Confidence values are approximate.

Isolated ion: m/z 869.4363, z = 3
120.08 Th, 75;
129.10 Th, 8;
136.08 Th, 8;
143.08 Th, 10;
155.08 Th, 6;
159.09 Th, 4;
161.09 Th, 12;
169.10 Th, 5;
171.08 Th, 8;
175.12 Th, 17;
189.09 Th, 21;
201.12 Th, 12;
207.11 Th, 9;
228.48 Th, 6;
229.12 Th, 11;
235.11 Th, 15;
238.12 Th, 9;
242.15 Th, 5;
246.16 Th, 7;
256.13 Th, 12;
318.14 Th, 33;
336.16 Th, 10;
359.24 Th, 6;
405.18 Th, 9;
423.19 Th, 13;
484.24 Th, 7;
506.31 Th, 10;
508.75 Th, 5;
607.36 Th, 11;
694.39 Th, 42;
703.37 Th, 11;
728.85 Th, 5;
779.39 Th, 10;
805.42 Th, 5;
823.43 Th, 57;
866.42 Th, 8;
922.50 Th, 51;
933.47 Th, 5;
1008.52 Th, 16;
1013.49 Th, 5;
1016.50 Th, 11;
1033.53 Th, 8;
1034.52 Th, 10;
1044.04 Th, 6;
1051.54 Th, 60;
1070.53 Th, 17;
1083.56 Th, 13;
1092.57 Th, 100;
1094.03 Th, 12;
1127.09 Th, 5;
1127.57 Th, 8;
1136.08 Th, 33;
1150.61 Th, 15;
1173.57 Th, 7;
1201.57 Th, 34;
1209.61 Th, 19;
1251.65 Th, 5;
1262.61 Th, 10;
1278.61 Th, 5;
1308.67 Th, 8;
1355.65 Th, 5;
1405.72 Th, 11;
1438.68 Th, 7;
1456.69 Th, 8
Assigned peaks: {"y1": 175.12, "y2": 246.16, "y3": 359.24, "y4": 506.31, "y5": 607.36, "y6": 694.39, "y7": 823.43, "y8": 922.50, "y9": 1051.54, "y10": 1150.61, "y11": 1251.65, "y12": 1308.67, "y13": 1405.72, "y13²⁺": 703.37, "y18²⁺": 1008.52, "y19²⁺": 1044.04, "y20²⁺": 1092.57, "y21²⁺": 1136.08, "y22²⁺": 1209.61, "b2": 189.09, "b3": 336.16, "b4": 423.19, "b10": 1070.53, "b11": 1201.57, "b13": 1355.65, "b14": 1456.69, "b14²⁺": 728.85, "y7-H2O": 805.42, "y9-H2O": 1033.53, "y9-NH3": 1034.52, "y20-H2O²⁺": 1083.56, "y21-NH3²⁺": 1127.57, "b2-H2O": 171.08, "b3-H2O": 318.14, "b4-H2O": 405.18, "b14-H2O": 1438.68, "a2": 161.09, "a11": 1173.57, "internal PG": 155.08, "internal PA": 169.10, "internal TV": 201.12, "internal FS-CO": 207.11, "internal VE": 229.12, "internal FS": 235.11, "internal SPA-H2O": 238.12, "internal SPA": 256.13, "internal PGTVE": 484.24, "immonium F": 120.08}
Putative peptide: STFSPAPRPEMPGTVEVESTFLAR
Assignment confidence: high
Runners-up: none
Chemical formula: C115H180N30O37S | Calculated monoisotopic mass: 2605.2846 Da | Mass error: +0.9 ppm | From protein: PHD finger protein 3 (PHF3, Q92576) | Species: Homo sapiens | Measured neutral mass: 2605.287 Da

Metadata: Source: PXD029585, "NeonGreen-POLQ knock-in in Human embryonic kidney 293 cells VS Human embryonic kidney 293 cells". Species: Homo sapiens. Experimental condition: strain: HEK-293T; material: nuclear extract; extract: mNeonGreen-Trap immunoprecipitation. Digest: trypsin. Data were collected with HCD fragmentation on Orbitrap Exploris 480.